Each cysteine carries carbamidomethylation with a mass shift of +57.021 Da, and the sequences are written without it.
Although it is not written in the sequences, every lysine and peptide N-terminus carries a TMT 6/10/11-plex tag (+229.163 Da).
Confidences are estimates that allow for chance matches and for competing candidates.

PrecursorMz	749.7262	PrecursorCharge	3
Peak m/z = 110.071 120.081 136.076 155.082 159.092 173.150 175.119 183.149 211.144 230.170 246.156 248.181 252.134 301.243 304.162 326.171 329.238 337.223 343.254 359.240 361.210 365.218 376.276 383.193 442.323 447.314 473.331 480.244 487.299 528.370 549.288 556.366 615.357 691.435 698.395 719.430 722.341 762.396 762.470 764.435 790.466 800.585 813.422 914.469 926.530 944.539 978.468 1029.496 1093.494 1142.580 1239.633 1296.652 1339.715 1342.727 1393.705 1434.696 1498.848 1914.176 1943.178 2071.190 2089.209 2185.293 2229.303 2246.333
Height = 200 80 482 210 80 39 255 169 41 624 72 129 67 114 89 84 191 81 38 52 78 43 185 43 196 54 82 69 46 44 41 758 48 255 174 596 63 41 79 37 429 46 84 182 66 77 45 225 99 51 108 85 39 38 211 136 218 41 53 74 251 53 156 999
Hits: {"VLNYAPGPLDTDM(ox)QQLAR": "99%"}
Backbone bonds with an ion: 14 of 17 | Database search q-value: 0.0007 | Taxon: Homo sapiens | Measured neutral mass: 2246.157 Da | Residues the ladder does not order: P6-G7, P8-L9, T11-D12
Peak identities: 136.076 imm Y, 175.119 y(1), 230.170 whole tag, 246.156 y(2), 252.134 internal-PGP, 301.243 a(1), 326.171 internal-PLD, 329.238 b(1), 359.240 y(3), 365.218 internal-PGPL, 383.193 internal-GPLD, 442.323 b(2), 480.244 internal-PGPLD, 487.299 y(4), 528.370 a(3), 556.366 b(3), 615.357 y(5), 691.435 a(4), 698.395 y(6)-CH4SO, 719.430 b(4), 762.396 y(6), 762.470 a(5), 790.466 b(5), 813.422 y(7)-CH4SO, 914.469 y(8)-CH4SO, 926.530 b(7)-H2O, 944.539 b(7), 978.468 y(8), 1029.496 y(9)-CH4SO, 1093.494 y(9), 1142.580 y(10)-CH4SO, 1239.633 y(11)-CH4SO, 1296.652 y(12)-CH4SO, 1393.705 y(13)-CH4SO

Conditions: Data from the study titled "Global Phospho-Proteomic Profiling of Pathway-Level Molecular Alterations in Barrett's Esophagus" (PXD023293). The biological source of the sample is Homo sapiens. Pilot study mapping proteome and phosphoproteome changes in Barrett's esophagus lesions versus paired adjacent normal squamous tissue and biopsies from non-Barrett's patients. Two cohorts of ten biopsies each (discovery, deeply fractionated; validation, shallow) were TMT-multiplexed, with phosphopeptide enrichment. Protease: trypsin. MS instrument: Q Exactive HF-X. The peak lists were processed by MaxQuant, which moves fragments of known charge to their 1+ m/z.